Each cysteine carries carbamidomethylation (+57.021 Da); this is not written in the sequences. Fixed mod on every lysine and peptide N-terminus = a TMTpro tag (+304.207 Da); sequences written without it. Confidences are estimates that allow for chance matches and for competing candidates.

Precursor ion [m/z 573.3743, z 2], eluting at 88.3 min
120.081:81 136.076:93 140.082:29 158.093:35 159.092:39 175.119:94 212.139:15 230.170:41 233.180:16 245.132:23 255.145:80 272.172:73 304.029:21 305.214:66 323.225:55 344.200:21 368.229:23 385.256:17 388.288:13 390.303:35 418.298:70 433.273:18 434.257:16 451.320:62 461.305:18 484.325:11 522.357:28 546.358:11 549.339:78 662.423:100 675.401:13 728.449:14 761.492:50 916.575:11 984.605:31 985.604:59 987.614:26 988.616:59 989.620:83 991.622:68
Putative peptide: LMLVLPR [0.99]
Molecular formula: C47[13C]7H97N11[15N]2O11S | Monoisotopic mass: 1144.7327 Da | Precursor error: +1.2 ppm | Bonds covered: 6 of 6 | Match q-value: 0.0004
Assigned peaks:
y1: 175.12
y2: 272.17
y3: 385.26
y4: 484.33
y6: 728.45
b1: 418.30
b2: 549.34
b3: 662.42
b4: 761.49
y1-NH3: 158.09
y2-NH3: 255.15
y3-NH3: 368.23
a1: 390.30
internal ML: 245.13
internal MLV: 344.20
intact tag: 305.21

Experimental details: Organism(s): Rattus norvegicus. Sample conditions: strain: Wistar (RjHan:WI), male; material: liver; fraction: 1. The proteins had been digested by trypsin. The fragmentation method was HCD, and the measurements were made on Q Exactive HF.